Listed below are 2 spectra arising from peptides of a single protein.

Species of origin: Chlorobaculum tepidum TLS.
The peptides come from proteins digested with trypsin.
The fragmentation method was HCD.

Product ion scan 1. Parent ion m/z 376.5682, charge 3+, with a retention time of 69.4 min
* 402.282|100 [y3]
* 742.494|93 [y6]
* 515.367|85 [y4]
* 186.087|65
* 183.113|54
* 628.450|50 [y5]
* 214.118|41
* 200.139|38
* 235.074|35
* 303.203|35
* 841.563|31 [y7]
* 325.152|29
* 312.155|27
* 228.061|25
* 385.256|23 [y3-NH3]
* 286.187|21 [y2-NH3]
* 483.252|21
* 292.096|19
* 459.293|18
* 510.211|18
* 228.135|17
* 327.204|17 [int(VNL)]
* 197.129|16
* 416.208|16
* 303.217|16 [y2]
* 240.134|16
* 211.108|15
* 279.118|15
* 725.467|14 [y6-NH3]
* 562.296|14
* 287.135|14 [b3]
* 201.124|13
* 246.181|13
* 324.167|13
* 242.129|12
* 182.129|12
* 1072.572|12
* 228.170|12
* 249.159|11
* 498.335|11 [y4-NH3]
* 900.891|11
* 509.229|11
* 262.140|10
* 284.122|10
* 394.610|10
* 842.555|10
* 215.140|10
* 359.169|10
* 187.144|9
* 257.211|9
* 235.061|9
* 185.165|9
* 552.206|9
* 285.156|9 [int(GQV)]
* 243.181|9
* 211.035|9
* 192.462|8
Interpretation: TGQVNLIVKR [high, 99%]

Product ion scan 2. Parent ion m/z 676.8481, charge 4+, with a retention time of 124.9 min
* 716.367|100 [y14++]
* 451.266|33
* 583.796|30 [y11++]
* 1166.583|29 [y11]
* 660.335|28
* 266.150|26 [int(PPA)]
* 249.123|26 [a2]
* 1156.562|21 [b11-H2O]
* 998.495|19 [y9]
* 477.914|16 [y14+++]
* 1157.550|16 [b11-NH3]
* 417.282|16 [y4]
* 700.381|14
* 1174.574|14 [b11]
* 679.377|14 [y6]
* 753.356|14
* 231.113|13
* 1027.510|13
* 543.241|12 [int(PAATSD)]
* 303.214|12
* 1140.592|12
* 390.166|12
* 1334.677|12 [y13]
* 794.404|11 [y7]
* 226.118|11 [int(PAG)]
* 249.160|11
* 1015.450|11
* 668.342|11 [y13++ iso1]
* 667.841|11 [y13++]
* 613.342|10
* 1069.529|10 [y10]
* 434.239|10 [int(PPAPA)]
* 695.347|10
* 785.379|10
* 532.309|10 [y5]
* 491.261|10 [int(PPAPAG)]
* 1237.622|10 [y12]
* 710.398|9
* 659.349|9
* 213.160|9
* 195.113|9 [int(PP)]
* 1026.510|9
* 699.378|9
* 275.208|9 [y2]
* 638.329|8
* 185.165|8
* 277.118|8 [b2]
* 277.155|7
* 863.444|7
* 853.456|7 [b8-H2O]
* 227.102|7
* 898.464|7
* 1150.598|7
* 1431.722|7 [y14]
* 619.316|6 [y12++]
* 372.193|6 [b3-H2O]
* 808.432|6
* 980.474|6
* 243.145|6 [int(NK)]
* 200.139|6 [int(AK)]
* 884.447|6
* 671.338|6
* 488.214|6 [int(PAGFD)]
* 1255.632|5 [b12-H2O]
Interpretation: EFLNKPAATSDVPPAPAGFDFDAAKK [high, 99%]

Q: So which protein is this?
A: Cytochrome c (pscC, O07091).

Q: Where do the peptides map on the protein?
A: EFLNKPAATSDVPPAPAGFDFDAAKK (121-146), TGQVNLIVKR (172-181).

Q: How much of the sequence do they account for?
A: Coverage: 36 of 206 residues, 17%.